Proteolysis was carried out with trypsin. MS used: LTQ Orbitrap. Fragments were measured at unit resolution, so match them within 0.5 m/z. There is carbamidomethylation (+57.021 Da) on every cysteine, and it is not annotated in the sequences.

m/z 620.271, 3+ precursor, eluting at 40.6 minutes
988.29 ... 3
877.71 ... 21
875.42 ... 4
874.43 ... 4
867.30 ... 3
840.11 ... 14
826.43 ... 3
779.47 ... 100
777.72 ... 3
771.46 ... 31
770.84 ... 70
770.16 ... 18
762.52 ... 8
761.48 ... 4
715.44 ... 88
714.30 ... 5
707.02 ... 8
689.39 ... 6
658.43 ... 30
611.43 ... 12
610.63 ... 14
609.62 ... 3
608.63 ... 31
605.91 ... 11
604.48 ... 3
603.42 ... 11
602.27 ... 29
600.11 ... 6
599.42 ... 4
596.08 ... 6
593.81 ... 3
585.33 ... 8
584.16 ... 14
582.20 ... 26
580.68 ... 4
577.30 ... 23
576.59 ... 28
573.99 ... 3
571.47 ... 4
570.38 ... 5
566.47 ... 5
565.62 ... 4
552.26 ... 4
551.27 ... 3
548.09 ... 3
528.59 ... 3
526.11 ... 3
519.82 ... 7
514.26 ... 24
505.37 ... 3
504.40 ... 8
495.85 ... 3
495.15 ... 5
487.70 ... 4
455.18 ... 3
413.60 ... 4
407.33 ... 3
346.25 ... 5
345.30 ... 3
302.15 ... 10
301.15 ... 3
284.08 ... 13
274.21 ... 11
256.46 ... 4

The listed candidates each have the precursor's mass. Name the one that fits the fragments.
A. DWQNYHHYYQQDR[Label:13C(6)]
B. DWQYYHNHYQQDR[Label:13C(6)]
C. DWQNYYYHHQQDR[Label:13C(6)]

Chosen: C (DWQNYYYHHQQDR[Label:13C(6)]). Number of matched b and y ions: 8 for A, 6 for B and 14 for C.

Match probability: 0.99
Fragment annotation: 779.47 = y11 2+; 715.44 = y10 2+; 658.43 = y9 2+; 582.20 = y12 3+; 840.11 = b12 2+; 284.08 = b2-H2O; 274.21 = a2; 302.15 = b2; 689.39 = y5; 552.26 = y4; 826.43 = y6